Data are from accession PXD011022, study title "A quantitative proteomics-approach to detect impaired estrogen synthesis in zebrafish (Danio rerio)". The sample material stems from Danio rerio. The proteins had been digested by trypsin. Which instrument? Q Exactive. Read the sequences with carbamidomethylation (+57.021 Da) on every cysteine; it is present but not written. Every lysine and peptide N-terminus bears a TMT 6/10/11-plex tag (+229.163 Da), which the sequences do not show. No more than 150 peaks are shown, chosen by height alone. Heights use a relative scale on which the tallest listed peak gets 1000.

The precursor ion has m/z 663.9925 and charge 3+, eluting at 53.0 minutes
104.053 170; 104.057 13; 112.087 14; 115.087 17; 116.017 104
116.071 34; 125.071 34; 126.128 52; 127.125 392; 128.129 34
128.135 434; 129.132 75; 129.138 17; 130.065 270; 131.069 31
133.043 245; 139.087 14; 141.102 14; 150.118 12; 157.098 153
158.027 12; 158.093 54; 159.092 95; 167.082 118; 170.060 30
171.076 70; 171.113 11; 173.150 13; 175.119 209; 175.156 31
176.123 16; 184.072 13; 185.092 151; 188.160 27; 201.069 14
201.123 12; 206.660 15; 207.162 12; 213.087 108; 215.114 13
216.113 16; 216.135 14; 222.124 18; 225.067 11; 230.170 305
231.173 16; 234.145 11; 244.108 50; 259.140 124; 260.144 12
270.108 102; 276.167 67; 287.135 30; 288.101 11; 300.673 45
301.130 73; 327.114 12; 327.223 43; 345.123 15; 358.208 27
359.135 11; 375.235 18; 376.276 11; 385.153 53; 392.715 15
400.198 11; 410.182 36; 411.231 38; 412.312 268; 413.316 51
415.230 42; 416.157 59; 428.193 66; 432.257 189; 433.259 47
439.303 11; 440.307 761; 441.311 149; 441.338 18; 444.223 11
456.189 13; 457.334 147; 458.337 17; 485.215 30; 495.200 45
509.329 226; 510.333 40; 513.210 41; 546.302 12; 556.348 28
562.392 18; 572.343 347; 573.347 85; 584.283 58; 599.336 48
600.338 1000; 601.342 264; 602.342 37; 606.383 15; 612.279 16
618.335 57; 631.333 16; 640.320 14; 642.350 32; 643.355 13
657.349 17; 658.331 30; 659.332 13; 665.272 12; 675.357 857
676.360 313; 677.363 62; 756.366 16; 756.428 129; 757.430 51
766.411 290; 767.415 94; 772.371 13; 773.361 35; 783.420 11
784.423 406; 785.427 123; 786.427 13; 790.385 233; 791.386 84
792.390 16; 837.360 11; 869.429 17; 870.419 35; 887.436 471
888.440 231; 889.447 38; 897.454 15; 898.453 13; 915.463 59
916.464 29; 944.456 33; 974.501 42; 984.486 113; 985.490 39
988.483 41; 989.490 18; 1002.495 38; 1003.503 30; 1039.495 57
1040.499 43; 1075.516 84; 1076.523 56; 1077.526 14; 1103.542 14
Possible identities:
1) PLCPSMSTPDGWGVTR (prob. 0.99)
Mods: only the fixed ones; Theoretical neutral mass: 1988.9651 Da; Precursor mass error: -4.7 ppm; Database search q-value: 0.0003; Neutral mass: 1988.956 Da
Annotated peaks: {"600.338": "b3", "675.357": "y6", "440.307": "b2", "887.436": "y8", "128.135": "tag reporter", "784.423": "b5", "127.125": "tag reporter", "572.343": "a3", "676.360": "y6 M+1", "230.170": "cleaved tag", "766.411": "b5-H2O", "412.312": "a2", "601.342": "b3 M+1", "133.043": "immonium C(cam)", "790.385": "y7", "888.440": "y8 M+1", "175.119": "y1", "432.257": "y4", "104.053": "immonium M", "157.098": "GV internal", "185.092": "PS internal", "441.311": "b2 M+1", "756.428": "a5", "259.140": "y2-NH3", "785.427": "b5 M+1", "167.082": "PS-H2O internal", "984.486": "b7-H2O", "213.087": "PD internal", "270.108": "PDG internal", "159.092": "immonium W", "767.415": "b5-H2O M+1", "573.347": "a3 M+1", "791.386": "y7 M+1", "1075.516": "y10", "129.132": "tag reporter", "301.130": "GWG internal", "276.167": "y2", "677.363": "y6 M+2", "416.157": "DGWG internal", "915.463": "b6", "618.335": "y5", "1076.523": "y10 M+1", "158.093": "y1-NH3", "126.128": "tag reporter", "757.430": "a5 M+1", "413.316": "a2 M+1", "244.108": "GW internal", "433.259": "y4 M+1", "327.223": "b1", "415.230": "y4-NH3", "974.501": "a7", "988.483": "y9", "513.210": "PDGWG internal", "985.490": "b7-H2O M+1", "1002.495": "b7", "889.447": "y8 M+2", "602.342": "b3 M+2", "870.419": "y8-NH3", "773.361": "y7-NH3", "128.129": "tag reporter", "1003.503": "b7 M+1", "916.464": "b6 M+1", "358.208": "y3-NH3", "989.490": "y9 M+1", "375.235": "y3", "129.138": "tag reporter", "657.349": "y6-H2O", "869.429": "y8-H2O", "612.279": "PDGWGV internal", "216.113": "GW-CO internal", "792.390": "y7 M+2", "176.123": "y1 M+1", "231.173": "cleaved tag M+1", "897.454": "b6-H2O", "345.123": "CPS internal", "1077.526": "y10 M+2", "112.087": "immonium R-NH3", "1103.542": "b8", "456.189": "PDGW internal", "772.371": "y7-H2O", "786.427": "b5 M+2", "898.453": "b6-H2O M+1", "260.144": "y2-NH3 M+1", "327.114": "CPS-H2O internal", "201.123": "VT internal", "359.135": "DGW internal", "444.223": "y8++", "400.198": "GWGV internal"}